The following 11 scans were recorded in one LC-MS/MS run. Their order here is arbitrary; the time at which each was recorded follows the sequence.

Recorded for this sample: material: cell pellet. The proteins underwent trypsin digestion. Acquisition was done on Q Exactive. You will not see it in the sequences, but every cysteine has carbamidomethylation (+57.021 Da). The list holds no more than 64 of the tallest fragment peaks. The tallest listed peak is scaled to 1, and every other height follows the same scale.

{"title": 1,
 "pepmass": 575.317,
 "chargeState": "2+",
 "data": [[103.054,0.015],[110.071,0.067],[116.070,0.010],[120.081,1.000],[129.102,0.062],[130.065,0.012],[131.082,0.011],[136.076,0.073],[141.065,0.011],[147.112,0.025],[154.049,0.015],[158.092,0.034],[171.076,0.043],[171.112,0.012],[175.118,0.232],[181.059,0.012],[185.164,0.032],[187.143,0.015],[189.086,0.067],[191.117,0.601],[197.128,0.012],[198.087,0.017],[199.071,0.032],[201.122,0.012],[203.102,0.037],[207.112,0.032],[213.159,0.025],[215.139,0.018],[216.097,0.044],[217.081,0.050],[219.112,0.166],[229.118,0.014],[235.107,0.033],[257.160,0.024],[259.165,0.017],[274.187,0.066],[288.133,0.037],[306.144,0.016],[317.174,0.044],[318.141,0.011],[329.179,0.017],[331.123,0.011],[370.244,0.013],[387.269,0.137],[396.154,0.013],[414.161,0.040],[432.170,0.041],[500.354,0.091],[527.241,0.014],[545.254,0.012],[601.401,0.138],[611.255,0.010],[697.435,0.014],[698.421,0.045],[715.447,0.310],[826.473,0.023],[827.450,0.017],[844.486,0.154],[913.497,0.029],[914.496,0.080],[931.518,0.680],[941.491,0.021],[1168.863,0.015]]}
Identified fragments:
y1+ 175.118
y2+ 274.187
y3+ 387.269
y4+ 500.354
y5+ 601.401
y6+ 715.447
y7+ 844.486
y8+ 931.518
b2+ 219.112
b3+ 306.144
y1-NH3+ 158.092
y2-NH3+ 257.160
y3-NH3+ 370.244
y6-H2O+ 697.435
y6-NH3+ 698.421
y7-H2O+ 826.473
y8-NH3+ 914.496
b3-H2O+ 288.133
a2+ 191.117
internal LV-CO 185.164
internal TI-CO 187.143
internal SE-CO 189.086
internal TI-H2O 197.128
internal NT-H2O 198.087
internal SE-H2O 199.071
internal FS-CO 207.112
internal LV 213.159
internal TI 215.139
internal NT 216.097
internal SE 217.081
internal FS 235.107
internal NTI 329.179
internal SEN 331.123
internal SENT 432.170
immonium F 120.081
Best candidate: AFSENTILVR
Posterior probability: 99%
Runners-up: none close
RT (min): 48.3

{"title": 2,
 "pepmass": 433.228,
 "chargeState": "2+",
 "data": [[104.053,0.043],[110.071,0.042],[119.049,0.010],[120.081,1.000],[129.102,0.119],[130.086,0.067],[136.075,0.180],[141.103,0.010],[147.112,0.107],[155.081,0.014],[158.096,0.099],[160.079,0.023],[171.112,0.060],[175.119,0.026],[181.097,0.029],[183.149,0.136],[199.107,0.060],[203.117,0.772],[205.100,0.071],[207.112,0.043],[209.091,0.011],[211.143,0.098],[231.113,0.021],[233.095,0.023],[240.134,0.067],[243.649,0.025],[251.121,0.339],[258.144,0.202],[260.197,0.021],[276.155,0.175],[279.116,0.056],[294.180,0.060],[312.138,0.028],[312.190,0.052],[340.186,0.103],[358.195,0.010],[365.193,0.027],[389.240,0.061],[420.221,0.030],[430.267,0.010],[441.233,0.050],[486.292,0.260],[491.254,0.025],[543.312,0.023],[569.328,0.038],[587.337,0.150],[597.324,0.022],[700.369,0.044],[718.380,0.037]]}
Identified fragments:
y1+ 147.112
y2+ 276.155
y3+ 389.240
y4+ 486.292
y4++ 243.649
y5+ 587.337
y6+ 718.380
b2+ 279.116
y1-H2O+ 129.102
y1-NH3+ 130.086
y2-H2O+ 258.144
y5-H2O+ 569.328
y6-H2O+ 700.369
a2+ 251.121
internal TP-CO 171.112
internal TP-H2O 181.097
internal PI-CO 183.149
internal TP 199.107
internal MT-CO 205.100
internal PI 211.143
internal MT 233.095
internal TPI-H2O 294.180
internal TPI 312.190
internal PIE 340.186
internal TPIE 441.233
immonium M 104.053
immonium F 120.081
Best candidate: FMTPIEK
Posterior probability: 99%
Runners-up: none close
RT (min): 39.7

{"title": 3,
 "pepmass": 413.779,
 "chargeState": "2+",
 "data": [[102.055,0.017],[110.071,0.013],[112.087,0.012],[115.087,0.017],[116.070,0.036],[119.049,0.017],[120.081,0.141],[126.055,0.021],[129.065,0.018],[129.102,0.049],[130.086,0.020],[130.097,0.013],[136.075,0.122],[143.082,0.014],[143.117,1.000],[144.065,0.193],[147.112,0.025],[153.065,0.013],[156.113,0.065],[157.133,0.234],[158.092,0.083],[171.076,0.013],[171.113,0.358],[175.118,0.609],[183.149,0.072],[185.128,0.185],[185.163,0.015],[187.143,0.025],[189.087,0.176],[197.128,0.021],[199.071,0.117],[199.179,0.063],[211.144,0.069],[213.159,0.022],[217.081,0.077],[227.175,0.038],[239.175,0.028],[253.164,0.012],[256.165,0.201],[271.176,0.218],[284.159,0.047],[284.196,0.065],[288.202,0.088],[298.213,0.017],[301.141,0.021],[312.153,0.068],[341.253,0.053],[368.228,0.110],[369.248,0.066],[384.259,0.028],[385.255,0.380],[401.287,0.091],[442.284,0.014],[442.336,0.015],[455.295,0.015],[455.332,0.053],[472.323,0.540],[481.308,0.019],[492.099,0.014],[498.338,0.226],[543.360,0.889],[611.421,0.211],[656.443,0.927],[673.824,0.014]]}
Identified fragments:
y1+ 175.118
y2+ 288.202
y3+ 401.287
y4+ 472.323
y5+ 543.360
y6+ 656.443
b2+ 171.113
b3+ 284.196
y1-NH3+ 158.092
y2-NH3+ 271.176
y3-NH3+ 384.259
y4-NH3+ 455.295
a2+ 143.117
internal AA-CO 115.087
internal AA 143.082
internal LA-CO 157.133
internal LA 185.128
internal VL-CO 185.163
internal IL-CO 199.179
internal VL 213.159
internal IL 227.175
internal LAA 256.165
internal AIL 298.213
internal LAAI 369.248
immonium R-NH3 112.087
Best candidate: AVLAAILR
Posterior probability: 99%
Runners-up: none close
RT (min): 53.1

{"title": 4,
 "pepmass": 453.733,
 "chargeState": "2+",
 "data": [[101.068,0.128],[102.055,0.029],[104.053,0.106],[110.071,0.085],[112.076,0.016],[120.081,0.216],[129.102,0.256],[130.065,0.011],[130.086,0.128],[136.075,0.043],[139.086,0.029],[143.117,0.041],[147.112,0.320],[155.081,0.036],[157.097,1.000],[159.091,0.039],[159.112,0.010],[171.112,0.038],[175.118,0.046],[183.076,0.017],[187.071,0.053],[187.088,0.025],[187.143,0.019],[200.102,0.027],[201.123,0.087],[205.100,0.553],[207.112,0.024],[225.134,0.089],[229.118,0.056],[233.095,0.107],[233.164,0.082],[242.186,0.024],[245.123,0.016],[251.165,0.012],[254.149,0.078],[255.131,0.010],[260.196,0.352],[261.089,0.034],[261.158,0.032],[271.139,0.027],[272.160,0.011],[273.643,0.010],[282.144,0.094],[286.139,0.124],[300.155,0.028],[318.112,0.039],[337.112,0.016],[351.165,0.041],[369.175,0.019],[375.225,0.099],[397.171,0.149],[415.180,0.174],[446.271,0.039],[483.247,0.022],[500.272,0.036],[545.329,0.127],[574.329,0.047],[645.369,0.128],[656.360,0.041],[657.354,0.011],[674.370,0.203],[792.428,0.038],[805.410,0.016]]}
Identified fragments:
y1+ 147.112
y2+ 260.196
y3+ 375.225
y5+ 545.329
y6+ 674.370
y7+ 805.410
b2+ 233.095
y1-H2O+ 129.102
y1-NH3+ 130.086
y2-H2O+ 242.186
y6-H2O+ 656.360
a2+ 205.100
internal EGI-H2O 282.144
internal GID 286.139
internal EGI 300.155
internal MEG 318.112
internal EGID 415.180
immonium E 102.055
immonium M 104.053
Best candidate: TMEGIDIK
Posterior probability: 99%
Runners-up: none close
RT (min): 40.7

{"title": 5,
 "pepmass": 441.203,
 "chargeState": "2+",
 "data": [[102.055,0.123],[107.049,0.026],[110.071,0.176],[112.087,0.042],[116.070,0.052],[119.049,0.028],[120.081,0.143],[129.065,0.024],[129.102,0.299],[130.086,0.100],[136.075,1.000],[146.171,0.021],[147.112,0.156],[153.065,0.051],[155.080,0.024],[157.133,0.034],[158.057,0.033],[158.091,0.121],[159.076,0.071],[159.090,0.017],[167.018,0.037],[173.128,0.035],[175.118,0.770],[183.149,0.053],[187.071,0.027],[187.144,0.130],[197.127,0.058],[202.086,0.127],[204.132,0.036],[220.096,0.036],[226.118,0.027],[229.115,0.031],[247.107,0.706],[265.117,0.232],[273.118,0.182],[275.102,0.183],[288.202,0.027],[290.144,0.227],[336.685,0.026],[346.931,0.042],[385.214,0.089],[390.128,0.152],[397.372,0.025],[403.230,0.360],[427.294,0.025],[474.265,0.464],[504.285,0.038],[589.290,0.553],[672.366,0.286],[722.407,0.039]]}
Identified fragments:
y1+ 175.118
y2+ 290.144
y3+ 403.230
y4+ 474.265
y5+ 589.290
y1-NH3+ 158.091
y2-NH3+ 273.118
y3-H2O+ 385.214
b2-H2O+ 275.102
b3-H2O+ 390.128
a1+ 102.055
a2+ 265.117
internal DA-CO 159.076
internal DA 187.071
immonium R-NH3 112.087
immonium Y 136.075
Best candidate: EYDALDR
Posterior probability: 98%
Runners-up: none close
RT (min): 32.7

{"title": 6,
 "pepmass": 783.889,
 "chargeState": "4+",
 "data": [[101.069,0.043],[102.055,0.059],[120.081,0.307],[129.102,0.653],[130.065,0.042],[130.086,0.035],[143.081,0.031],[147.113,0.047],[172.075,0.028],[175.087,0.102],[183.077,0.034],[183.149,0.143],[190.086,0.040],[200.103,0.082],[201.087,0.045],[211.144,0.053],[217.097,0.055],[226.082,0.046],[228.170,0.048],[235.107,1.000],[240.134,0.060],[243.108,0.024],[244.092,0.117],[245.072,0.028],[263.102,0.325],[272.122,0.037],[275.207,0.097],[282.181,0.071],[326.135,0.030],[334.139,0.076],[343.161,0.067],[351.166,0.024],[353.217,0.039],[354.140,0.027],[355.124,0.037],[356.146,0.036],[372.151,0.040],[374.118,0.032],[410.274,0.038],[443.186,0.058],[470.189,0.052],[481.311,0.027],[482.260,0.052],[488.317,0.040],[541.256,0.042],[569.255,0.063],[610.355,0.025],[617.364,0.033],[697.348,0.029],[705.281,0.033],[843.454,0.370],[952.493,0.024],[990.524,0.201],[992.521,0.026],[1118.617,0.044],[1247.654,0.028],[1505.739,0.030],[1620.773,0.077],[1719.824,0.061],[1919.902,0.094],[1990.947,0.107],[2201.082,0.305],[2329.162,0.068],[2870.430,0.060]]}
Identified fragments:
y1+ 147.113
y2+ 275.207
y4+ 488.317
y5+ 617.364
y7+ 843.454
y8+ 990.524
y9+ 1118.617
y10+ 1247.654
y12+ 1505.739
y13+ 1620.773
y14+ 1719.824
y16+ 1919.902
y17+ 1990.947
y19+ 2201.082
y20+ 2329.162
y25+ 2870.430
b2+ 263.102
b3+ 334.139
b6+ 705.281
y1-H2O+ 129.102
y1-NH3+ 130.086
a2+ 235.107
internal AA 143.081
internal AE-H2O 183.077
internal PI-CO 183.149
internal AQ 200.103
internal AE 201.087
internal PI 211.144
internal NE-H2O 226.082
internal VK 228.170
internal QN 243.108
internal NE 244.092
internal AAE 272.122
internal PIA 282.181
internal NEV 343.161
internal PIAA 353.217
internal QNE-H2O 354.140
internal PEE 356.146
internal QNE 372.151
internal DEE 374.118
internal KPIA 410.274
internal AQNE 443.186
internal PEEN 470.189
internal PIAAE 482.260
internal PEENV 569.255
internal PEENVK 697.348
immonium Q 101.069
immonium E 102.055
immonium F 120.081
Best candidate: DFAQNEVKPIAAEVDEEEKFPEENVKK
Posterior probability: 99%
Runners-up: none close
RT (min): 52.3

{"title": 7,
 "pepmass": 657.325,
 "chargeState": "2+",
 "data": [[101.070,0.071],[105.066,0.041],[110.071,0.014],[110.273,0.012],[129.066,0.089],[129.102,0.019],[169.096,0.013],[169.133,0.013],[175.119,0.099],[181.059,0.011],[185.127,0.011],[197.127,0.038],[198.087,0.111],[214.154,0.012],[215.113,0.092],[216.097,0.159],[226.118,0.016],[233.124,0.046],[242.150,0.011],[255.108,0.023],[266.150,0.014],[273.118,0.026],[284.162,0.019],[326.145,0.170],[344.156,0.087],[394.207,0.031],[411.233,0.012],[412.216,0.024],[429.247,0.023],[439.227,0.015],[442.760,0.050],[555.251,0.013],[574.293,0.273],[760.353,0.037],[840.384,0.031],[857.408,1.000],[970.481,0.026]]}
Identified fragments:
y1+ 175.119
y5+ 574.293
y7+ 760.353
y8+ 857.408
y9+ 970.481
b2+ 129.066
b3+ 216.097
b4+ 344.156
y8-NH3+ 840.384
b3-H2O+ 198.087
b4-H2O+ 326.145
b5-H2O+ 439.227
a2+ 101.070
internal PA 169.096
internal QI-CO 214.154
internal QI 242.150
internal GSQ-H2O 255.108
internal GSQ 273.118
Best candidate: AGSQIPADGNVER
Posterior probability: 99%
Runners-up: none close
RT (min): 30.3

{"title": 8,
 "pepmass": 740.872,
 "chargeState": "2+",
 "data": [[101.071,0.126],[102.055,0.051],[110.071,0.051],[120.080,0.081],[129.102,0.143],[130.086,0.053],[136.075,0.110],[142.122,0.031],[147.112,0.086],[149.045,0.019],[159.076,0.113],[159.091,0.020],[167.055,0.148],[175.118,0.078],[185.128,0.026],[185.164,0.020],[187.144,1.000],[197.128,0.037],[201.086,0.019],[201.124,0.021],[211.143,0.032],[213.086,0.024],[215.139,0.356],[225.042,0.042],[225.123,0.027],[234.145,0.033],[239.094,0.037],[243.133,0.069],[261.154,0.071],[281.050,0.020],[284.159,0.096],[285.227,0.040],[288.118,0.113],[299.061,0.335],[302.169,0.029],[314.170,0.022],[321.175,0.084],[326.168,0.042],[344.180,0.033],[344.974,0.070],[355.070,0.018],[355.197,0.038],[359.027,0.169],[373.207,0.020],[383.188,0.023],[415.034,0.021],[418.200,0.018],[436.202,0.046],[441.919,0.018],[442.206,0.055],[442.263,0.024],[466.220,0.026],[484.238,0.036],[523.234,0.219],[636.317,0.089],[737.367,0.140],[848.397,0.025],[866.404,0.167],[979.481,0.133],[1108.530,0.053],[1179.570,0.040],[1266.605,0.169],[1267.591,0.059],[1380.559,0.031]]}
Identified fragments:
y1+ 147.112
y2+ 234.145
y3+ 321.175
y4+ 436.202
y5+ 523.234
y6+ 636.317
y7+ 737.367
y8+ 866.404
y9+ 979.481
y10+ 1108.530
y11+ 1179.570
y12+ 1266.605
b2+ 215.139
b3+ 302.169
b4+ 373.207
y1-H2O+ 129.102
y1-NH3+ 130.086
y8-H2O+ 848.397
b2-H2O+ 197.128
b3-H2O+ 284.159
b4-H2O+ 355.197
b5-H2O+ 484.238
a2+ 187.144
internal SA 159.076
internal AE 201.086
internal LS 201.124
internal EI-H2O 225.123
internal EI 243.133
internal SAE 288.118
internal AEI 314.170
internal IET-H2O 326.168
internal IET 344.180
immonium E 102.055
Best candidate: TLSAEIETLSDSSK
Posterior probability: 99%
Runners-up: none close
RT (min): 54.4

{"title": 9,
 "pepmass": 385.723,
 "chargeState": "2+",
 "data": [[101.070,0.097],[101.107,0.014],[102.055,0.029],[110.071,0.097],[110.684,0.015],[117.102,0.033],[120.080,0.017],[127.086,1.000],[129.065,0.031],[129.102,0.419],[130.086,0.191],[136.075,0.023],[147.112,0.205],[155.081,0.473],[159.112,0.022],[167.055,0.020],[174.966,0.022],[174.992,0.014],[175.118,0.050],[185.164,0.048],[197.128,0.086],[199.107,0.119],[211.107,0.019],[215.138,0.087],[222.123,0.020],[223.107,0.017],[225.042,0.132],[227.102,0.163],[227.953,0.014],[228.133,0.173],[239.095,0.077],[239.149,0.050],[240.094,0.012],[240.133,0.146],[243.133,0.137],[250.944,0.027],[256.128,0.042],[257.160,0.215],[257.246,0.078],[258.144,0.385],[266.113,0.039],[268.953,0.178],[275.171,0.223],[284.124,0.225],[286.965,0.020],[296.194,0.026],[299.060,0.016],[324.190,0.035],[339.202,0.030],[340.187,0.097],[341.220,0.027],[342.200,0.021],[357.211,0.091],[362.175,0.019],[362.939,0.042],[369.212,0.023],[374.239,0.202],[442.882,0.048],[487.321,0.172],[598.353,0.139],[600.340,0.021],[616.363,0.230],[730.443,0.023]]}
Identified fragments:
y1+ 147.112
y2+ 275.171
y3+ 374.239
y4+ 487.321
y5+ 616.363
y6++ 357.211
b2+ 155.081
b3+ 284.124
y1-H2O+ 129.102
y1-NH3+ 130.086
y2-H2O+ 257.160
y2-NH3+ 258.144
y5-H2O+ 598.353
b3-H2O+ 266.113
a2+ 127.086
a3+ 256.128
internal PE-CO 199.107
internal EI-CO 215.138
internal PE 227.102
internal VQ 228.133
internal EI 243.133
internal EIV-H2O 324.190
internal PEI 340.187
internal IVQ 341.220
internal EIV 342.200
immonium Q 101.070
immonium K 101.107
immonium E 102.055
Best candidate: GPEIVQK
Posterior probability: 99%
Runners-up: none close
RT (min): 23.6

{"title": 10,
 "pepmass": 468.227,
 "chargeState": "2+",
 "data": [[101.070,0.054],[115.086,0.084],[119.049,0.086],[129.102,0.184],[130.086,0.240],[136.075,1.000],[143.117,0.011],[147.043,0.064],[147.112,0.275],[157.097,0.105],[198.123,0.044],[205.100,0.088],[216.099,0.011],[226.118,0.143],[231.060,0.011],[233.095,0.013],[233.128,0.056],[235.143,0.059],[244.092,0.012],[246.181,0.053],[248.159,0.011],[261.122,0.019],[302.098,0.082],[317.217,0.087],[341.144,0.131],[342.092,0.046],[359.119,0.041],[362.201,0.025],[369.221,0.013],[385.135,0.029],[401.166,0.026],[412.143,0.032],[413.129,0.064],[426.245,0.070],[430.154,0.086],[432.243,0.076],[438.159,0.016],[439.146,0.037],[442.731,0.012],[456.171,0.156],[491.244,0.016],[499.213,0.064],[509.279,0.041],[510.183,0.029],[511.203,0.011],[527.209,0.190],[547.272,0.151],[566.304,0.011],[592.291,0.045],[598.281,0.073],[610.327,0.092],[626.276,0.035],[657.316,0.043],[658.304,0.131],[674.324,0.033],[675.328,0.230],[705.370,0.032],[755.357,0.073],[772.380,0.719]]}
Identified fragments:
y1+ 147.112
y2+ 246.181
y3+ 317.217
y4+ 432.243
y5+ 547.272
y6+ 675.328
y7+ 772.380
b2+ 261.122
y1-H2O+ 129.102
y1-NH3+ 130.086
y6-H2O+ 657.316
y6-NH3+ 658.304
y7-NH3+ 755.357
a2+ 233.128
internal PQ-CO 198.123
internal PQ 226.118
internal DD 231.060
internal QD 244.092
internal DDA 302.098
internal PQD 341.144
internal QDD 359.119
internal DDAV 401.166
internal QDDA 430.154
internal PQDD 456.171
internal PQDDA 527.209
internal PQDDAV 626.276
immonium Q 101.070
immonium Y 136.075
Best candidate: YPQDDAVK
Posterior probability: 99%
Runners-up: none close
RT (min): 25.2

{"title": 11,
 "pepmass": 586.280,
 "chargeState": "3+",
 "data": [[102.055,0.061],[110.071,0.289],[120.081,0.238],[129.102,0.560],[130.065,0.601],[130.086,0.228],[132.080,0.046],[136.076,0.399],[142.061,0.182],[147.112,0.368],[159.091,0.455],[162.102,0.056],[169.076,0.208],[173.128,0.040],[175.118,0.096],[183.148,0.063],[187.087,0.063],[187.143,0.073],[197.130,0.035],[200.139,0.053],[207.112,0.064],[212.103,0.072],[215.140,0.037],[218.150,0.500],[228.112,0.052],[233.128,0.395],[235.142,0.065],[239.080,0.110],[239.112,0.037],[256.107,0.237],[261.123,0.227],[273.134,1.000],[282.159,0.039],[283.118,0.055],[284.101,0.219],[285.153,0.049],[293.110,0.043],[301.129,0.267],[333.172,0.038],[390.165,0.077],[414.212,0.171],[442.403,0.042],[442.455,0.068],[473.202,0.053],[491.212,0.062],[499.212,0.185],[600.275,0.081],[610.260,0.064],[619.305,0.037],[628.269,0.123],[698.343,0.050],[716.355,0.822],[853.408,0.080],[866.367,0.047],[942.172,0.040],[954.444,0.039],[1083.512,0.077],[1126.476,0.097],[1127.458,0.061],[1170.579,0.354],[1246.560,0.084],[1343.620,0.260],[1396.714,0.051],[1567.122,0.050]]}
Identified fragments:
y1+ 147.112
y2+ 218.150
y3+ 333.172
y6+ 619.305
y7+ 716.355
y8+ 853.408
y10+ 1083.512
y11+ 1246.560
y12+ 1343.620
b2+ 301.129
b3+ 414.212
y1-H2O+ 129.102
y1-NH3+ 130.086
y2-H2O+ 200.139
y7-H2O+ 698.343
b2-H2O+ 283.118
b2-NH3+ 284.101
a2+ 273.134
internal PN 212.103
internal PY-CO 233.128
internal TH 239.112
internal PY 261.123
internal PYE 390.165
internal PYET 491.212
internal PNTAD 499.212
internal PYETH 628.269
immonium E 102.055
immonium H 110.071
immonium Y 136.076
immonium W 159.091
Best candidate: NWLPYETHPNTADAK
Posterior probability: 99%
Runners-up: none close
RT (min): 43.8